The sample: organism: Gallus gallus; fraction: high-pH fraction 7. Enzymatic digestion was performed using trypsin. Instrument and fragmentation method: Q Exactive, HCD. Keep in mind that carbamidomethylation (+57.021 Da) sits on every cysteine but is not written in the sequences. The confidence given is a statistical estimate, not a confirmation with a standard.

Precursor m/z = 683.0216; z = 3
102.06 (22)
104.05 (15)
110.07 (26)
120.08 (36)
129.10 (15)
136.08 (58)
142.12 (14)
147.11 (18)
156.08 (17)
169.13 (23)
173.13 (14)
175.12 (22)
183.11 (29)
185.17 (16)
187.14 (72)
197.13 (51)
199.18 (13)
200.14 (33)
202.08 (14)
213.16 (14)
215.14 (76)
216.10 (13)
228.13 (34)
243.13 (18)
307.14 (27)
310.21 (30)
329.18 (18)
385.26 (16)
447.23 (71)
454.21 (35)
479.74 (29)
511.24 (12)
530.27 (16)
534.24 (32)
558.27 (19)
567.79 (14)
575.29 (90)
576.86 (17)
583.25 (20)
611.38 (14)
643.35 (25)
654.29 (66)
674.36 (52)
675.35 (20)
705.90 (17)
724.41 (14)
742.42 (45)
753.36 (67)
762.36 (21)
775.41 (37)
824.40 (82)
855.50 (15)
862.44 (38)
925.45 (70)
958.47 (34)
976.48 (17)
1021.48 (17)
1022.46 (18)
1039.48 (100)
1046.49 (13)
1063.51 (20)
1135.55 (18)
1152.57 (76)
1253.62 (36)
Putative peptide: MPTTVLVLESNSTVQGTNR 99%
Theoretical neutral mass: 2046.0416 Da
Precursor mass error: +0.7 ppm
Backbone bonds with an ion: 12 of 18
Protein: Marker of proliferation Ki-67 (MKI67, A0A8V0XI12)
Organism: Gallus gallus
Neutral mass: 2046.043 Da
Order not shown by the fragments: M1-V5, G16-N18
Marked peaks:
- y(1), 175.12
- y(4), 447.23
- y(5), 575.29
- y(6), 674.36
- y(7), 775.41
- y(8), 862.44
- y(9), 976.48
- y(10), 1063.51
- b(5), 530.27
- b(6), 643.35
- b(7), 742.42
- b(8), 855.50
- y(5)-NH3, 558.27
- y(9)-H2O, 958.47
- y(9)-H2O 2+, 479.74
- y(10)-NH3, 1046.49
- b(7)-H2O, 724.41
- int TVQ, 329.18
- int PTTVLV, 611.38
- Imm-E, 102.06
- Imm-M, 104.05
Probably mixed in: ITLNTAVAEFCK [z=2] - y(1) 147.11, b(2) 215.14, y(2) 307.14, y(3) 454.21, y(4) 583.25, y(5) 654.29, y(6) 753.36, y(7) 824.40, y(8) 925.45, y(10) 1152.57, y(11) 1253.62